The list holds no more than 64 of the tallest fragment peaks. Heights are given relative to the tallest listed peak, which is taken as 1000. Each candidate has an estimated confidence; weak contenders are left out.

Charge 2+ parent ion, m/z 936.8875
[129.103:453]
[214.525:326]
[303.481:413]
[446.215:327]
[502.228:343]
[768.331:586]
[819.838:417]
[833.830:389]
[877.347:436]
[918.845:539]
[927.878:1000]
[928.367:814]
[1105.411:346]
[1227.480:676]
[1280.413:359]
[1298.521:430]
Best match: KMADEAGSEADHEGTHST
Match confidence: 90%
Modifications: none | Molecular formula: C73H113N23O33S | Monoisotopic mass: 1871.7592 Da | Error: +0.7 ppm | Backbone bonds with an ion: 7 of 17 | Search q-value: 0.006 | Protein's organism: Homo sapiens | Order not fixed by the main ion series: K1-D4, G7-D11, H12-E13, G14-H16
Labelled peaks:
* 446.215 = b4
* 502.228 = y5
* 768.331 = y7
* 833.830 = b16++
* 877.347 = b17++
* 927.878 = parent-H2O++
* 928.367 = parent-NH3++
* 1227.480 = y12
* 1298.521 = y13

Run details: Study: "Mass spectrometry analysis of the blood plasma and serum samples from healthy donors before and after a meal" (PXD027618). Derived from Homo sapiens. Conditions of this sample: material: blood serum; clinical group: healthy; extract: endogenous peptides (below 10 kDa ultrafiltrate, C18 desalted). No enzymatic digestion preceded the measurement of these peptides. Measurements were performed with Q Exactive HF as the instrument.